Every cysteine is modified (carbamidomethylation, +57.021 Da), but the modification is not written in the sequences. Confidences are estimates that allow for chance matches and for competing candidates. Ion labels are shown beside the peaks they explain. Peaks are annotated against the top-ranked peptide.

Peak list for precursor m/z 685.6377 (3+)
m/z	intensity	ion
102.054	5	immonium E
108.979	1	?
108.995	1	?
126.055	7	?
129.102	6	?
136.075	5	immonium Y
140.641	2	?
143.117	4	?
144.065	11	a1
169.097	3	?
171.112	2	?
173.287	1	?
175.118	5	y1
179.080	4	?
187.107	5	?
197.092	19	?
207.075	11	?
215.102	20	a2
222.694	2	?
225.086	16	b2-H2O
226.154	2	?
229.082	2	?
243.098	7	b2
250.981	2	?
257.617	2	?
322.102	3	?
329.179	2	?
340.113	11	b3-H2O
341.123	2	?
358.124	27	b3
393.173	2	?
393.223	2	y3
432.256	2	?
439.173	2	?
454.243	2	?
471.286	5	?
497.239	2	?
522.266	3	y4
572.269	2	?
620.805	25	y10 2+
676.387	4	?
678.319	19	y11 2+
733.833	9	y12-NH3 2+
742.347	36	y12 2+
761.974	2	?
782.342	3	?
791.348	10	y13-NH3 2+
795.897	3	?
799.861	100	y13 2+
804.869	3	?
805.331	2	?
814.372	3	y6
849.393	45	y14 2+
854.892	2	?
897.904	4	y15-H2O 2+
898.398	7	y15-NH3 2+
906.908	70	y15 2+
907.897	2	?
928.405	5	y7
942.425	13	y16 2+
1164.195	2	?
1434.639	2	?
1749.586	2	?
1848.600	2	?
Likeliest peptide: [Acetyl]-EADVDQDGRVNYEEFAR
Conf.: 99%
Elemental formula: C86H127N25O34
Calculated monoisotopic mass: 2053.8977 Da
Precursor mass error: -3.1 ppm
Share of listed intensity explained: 78%
Source protein: Calmodulin-like protein 5 (CALML5, Q9NZT1)
Residues: 125-141
Stretches of unproven order: G8-V10, Y12-E13, F15-A16

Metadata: Sample organism: Homo sapiens. The peptides come from proteins digested with trypsin. Fragmentation used: HCD.